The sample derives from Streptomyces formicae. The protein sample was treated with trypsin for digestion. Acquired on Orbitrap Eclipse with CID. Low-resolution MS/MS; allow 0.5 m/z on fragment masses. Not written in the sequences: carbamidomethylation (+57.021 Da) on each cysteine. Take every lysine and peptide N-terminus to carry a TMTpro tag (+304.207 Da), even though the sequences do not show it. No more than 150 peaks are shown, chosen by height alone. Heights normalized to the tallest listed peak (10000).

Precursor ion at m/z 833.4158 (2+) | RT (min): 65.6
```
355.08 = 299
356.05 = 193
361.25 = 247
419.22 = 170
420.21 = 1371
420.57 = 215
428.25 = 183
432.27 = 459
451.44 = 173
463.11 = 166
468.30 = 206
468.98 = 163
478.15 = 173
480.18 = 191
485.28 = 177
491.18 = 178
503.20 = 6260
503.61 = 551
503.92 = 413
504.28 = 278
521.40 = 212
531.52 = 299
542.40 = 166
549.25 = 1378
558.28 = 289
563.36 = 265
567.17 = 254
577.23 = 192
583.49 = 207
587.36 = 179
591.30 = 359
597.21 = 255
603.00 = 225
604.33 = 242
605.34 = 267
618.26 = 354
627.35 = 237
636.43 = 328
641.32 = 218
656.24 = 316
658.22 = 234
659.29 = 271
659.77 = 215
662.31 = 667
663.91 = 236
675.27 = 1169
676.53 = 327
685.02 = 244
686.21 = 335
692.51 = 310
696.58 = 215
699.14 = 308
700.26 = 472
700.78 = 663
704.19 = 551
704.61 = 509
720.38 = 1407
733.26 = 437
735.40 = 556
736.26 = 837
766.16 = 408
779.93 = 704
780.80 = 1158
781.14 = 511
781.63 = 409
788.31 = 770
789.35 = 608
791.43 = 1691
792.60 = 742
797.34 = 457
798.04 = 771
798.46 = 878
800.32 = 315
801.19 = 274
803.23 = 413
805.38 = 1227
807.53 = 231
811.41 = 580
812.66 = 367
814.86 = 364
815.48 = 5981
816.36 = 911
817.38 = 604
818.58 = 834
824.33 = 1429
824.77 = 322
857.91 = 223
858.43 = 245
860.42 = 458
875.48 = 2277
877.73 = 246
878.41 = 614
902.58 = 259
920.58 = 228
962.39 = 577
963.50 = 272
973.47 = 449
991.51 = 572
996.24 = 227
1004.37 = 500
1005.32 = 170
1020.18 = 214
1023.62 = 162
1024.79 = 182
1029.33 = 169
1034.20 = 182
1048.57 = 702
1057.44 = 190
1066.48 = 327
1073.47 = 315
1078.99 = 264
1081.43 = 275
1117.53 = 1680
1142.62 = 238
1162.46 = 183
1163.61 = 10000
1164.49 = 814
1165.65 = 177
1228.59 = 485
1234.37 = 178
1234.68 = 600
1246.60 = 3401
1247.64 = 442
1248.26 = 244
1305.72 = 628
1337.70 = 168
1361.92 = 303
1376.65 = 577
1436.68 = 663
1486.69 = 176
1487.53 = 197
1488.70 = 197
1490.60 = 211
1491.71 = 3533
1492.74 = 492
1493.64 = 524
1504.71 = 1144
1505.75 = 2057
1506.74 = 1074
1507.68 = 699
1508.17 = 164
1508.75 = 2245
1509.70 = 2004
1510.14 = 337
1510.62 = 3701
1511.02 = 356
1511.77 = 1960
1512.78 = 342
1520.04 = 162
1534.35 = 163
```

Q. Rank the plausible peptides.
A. DELESLGDAAADR, confident

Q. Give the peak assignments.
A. y3 (361.25); y4 (432.27); y5 (503.20); y6 (618.26); y7 (675.27); y8 (788.31); y9 (875.48); y10 (1004.37); y11 (1117.53); y12 (1246.60); b1 (420.21); b2 (549.25); b3 (662.31); b4 (791.43); b5 (878.41); b6 (991.51); b7 (1048.57); b8 (1163.61); b9 (1234.68); b10 (1305.72); b11 (1376.65); b12 (1491.71); y12-H2O (1228.59); b5-H2O (860.42); b6-H2O (973.47); parent-H2O²⁺ (824.33); b4 M+1 (792.60); y10 M+1 (1005.32); b8 M+1 (1164.49); y12 M+1 (1247.64); b12 M+1 (1492.74)